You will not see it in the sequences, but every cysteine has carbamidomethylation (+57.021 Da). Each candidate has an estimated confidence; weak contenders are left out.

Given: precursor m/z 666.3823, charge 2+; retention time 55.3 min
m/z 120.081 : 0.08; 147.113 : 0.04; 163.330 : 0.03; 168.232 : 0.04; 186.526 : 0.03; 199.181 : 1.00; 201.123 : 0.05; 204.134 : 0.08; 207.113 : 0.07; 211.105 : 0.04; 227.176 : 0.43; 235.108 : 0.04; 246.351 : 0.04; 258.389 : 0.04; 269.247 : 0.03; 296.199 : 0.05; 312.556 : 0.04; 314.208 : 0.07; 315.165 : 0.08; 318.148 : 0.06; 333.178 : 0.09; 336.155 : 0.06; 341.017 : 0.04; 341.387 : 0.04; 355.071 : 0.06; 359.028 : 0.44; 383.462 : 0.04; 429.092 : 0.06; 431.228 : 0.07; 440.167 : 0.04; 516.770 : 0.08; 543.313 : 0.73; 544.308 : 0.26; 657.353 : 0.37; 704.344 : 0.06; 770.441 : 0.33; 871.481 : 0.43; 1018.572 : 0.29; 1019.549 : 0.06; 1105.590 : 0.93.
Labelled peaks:
147.113 y1+
204.134 y2+
333.178 y3+
543.313 y5+
657.353 y6+
770.441 y7+
871.481 y8+
1105.590 y10+
227.176 b2+
314.208 b3+
315.165 y3-H2O+
296.199 b3-H2O+
544.308 b5-H2O+
199.181 a2+
201.123 internal LS
207.113 internal SF-CO
235.108 internal SF
318.148 internal SFT-H2O
336.155 internal SFT
120.081 imm F
Ranking:
1. LLSFTLNPLEGK: 99%
Modifications: none | Elemental formula: C62H102N14O18 | Theoretical neutral mass: 1330.7497 Da | Cleavages seen: 9 of 11 | Source protein: Ankyrin repeat, SAM and basic leucine zipper domain-containing protein 1 (ASZ1, Q8WWH4) | Protein positions: 233-244 | Neutral mass: 1330.750 Da | Order taken from the database: P8-L9

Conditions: The sample material stems from Homo sapiens. Which fragmentation method? HCD.